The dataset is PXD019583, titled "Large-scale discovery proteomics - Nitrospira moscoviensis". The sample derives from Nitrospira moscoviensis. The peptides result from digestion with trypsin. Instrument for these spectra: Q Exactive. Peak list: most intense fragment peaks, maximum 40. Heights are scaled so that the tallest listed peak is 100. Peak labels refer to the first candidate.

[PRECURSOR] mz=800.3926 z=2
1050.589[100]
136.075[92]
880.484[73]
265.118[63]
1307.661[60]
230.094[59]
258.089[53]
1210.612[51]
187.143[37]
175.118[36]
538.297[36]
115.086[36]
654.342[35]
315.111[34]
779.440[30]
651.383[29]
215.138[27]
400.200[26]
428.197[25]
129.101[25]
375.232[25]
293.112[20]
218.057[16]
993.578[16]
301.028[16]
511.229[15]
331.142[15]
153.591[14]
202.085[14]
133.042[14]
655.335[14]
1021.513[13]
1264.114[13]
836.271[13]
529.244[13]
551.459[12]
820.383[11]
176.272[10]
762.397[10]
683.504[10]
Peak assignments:
1050.59 y9
136.08 Y immonium
880.48 y7
265.12 a2
1307.66 y11
230.09 internal PC(+57.02)-28
258.09 internal PC(+57.02)
1210.61 y10
187.14 internal LT-28
175.12 y1
538.30 y4
654.34 y11(2+)
315.11 internal PC(+57.02)G
779.44 y6
651.38 y5
215.14 internal LT
428.20 internal PC(+57.02)GL
375.23 y3
293.11 b2
218.06 internal C(+57.02)G
993.58 y8
331.14 internal C(+57.02)GL
133.04 C(cam) immonium
529.24 internal PC(+57.02)GLT
762.40 y6-17
Candidate: YEPC(+57.02)GLTQLYSLR - 99%
Mods: carbamidomethylation on C4 | Molecular formula: C71H110N18O22S | Calculated monoisotopic mass: 1598.7763 Da | Mass error: -3.5 ppm | Explained intensity: 80% | Backbone bonds with an ion: 10 of 12 | Protein's organism: Nitrospira moscoviensis | Neutral mass: 1598.771 Da | Order taken from the database: Y1-E2, S11-L12